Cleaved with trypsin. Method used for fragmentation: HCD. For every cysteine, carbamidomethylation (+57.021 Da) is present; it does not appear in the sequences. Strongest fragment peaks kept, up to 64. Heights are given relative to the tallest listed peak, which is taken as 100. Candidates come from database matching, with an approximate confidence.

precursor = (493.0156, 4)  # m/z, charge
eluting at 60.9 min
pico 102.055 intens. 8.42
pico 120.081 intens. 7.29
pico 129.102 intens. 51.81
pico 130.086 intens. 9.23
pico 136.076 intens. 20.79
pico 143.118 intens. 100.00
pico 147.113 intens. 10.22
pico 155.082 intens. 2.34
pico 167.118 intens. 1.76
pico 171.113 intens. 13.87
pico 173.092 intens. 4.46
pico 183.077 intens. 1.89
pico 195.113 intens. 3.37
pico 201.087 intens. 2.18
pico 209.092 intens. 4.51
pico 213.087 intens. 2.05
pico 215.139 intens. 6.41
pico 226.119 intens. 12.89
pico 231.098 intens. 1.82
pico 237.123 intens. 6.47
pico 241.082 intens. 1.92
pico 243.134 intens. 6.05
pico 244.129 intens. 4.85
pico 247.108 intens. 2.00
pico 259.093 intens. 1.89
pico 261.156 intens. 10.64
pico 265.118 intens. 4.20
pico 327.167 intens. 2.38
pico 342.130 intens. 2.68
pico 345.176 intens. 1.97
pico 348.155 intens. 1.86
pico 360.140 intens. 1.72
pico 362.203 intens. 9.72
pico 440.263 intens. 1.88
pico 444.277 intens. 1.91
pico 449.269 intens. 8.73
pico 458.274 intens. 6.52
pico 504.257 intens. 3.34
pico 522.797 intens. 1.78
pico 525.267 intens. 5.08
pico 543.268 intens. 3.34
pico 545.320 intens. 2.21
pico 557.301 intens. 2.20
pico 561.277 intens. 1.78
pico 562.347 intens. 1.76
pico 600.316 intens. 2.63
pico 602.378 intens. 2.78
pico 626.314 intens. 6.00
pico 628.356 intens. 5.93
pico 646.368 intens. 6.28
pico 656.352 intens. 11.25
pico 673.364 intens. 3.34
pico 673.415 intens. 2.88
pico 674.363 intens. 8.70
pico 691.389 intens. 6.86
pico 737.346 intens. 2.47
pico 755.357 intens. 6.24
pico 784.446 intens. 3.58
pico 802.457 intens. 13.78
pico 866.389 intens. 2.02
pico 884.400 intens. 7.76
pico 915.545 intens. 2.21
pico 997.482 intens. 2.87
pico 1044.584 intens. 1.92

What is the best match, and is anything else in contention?
GLEAFRGLKLEETYTNK
Probability correct: 99%

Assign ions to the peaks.
m/z 147.113: y(1)
m/z 261.156: y(2)
m/z 362.203: y(3)
m/z 525.267: y(4)
m/z 626.314: y(5)
m/z 755.357: y(6)
m/z 884.400: y(7)
m/z 997.482: y(8)
m/z 557.301: y(14)+++
m/z 600.316: y(15)+++
m/z 171.113: b(2)
m/z 674.363: b(6)
m/z 129.102: y(1)-H2O
m/z 130.086: y(1)-NH3
m/z 244.129: y(2)-NH3
m/z 345.176: y(3)-NH3
m/z 173.092: y(3)-NH3++
m/z 737.346: y(6)-H2O
m/z 866.389: y(7)-H2O
m/z 656.352: b(6)-H2O
m/z 143.118: a(2)
m/z 646.368: a(6)
m/z 183.077: int(EA-H2O)
m/z 201.087: int(EA)
m/z 213.087: int(ET-H2O)
m/z 215.139: int(LE-CO)
m/z 231.098: int(ET)
m/z 237.123: int(TY-CO)
m/z 241.082: int(EE-H2O)
m/z 243.134: int(LE)
m/z 247.108: int(TY-H2O)
m/z 259.093: int(EE)
m/z 265.118: int(TY)
m/z 342.130: int(EET-H2O)
m/z 348.155: int(EAF)
m/z 360.140: int(EET)
m/z 504.257: int(EAFR)
m/z 102.055: E immonium
m/z 120.081: F immonium
m/z 136.076: Y immonium

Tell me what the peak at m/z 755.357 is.
The ion y(6) gives the peak at m/z 755.357; it corresponds to the last 6 residues (ETYTNK), charge 1+.

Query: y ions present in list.
y1, y2, y3, y4, y5, y6, y7, y8, y14 and y15.

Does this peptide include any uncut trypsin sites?
Yes; the enzyme missed 2, after R6 and K9.

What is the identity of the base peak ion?
m/z 143.118 is identified as a(2), representing the first 2 residues (GL), charge 1+, minus CO.